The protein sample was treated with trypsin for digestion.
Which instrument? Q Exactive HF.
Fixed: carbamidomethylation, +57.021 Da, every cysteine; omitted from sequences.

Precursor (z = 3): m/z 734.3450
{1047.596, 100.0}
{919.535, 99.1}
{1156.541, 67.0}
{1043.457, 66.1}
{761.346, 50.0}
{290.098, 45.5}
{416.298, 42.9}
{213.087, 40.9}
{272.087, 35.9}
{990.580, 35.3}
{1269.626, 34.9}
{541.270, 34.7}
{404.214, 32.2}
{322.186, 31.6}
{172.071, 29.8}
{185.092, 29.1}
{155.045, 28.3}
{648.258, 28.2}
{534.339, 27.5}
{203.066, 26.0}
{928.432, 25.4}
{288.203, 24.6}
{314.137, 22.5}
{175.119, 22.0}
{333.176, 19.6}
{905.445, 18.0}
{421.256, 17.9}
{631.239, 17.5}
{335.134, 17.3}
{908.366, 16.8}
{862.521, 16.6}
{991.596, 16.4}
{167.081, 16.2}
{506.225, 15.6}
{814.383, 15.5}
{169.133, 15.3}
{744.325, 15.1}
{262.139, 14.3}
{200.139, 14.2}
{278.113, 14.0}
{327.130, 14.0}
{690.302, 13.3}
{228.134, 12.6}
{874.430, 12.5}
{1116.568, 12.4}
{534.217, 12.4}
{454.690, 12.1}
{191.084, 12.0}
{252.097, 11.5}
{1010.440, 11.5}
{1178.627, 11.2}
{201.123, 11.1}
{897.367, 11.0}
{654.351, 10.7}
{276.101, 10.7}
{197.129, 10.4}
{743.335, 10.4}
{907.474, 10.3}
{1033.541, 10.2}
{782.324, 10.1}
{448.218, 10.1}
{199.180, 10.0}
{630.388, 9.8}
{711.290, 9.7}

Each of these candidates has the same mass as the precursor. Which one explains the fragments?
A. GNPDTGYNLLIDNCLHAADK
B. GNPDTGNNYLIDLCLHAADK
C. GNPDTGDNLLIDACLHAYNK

A, sequence GNPDTGYNLLIDNCLHAADK.

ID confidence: 99%
Ions assigned: 262.139 y2 +DK, 333.176 y3 +A, 404.214 y4 +A, 541.270 y5 +H, 654.351 y6 +L, 814.383 y7 +C, 928.432 y8 +N, 1043.457 y9 +D, 1156.541 y10 +I, 1269.626 y11 +L, 172.071 b2 +GN, 155.045 b2-17, 252.097 b3-17, 314.137 internal PDT, 322.186 internal LHA, 327.130 internal NPD, 335.134 internal GYN, 448.218 internal GYNL, 534.217 internal PDTGY, 648.258 internal PDTGYN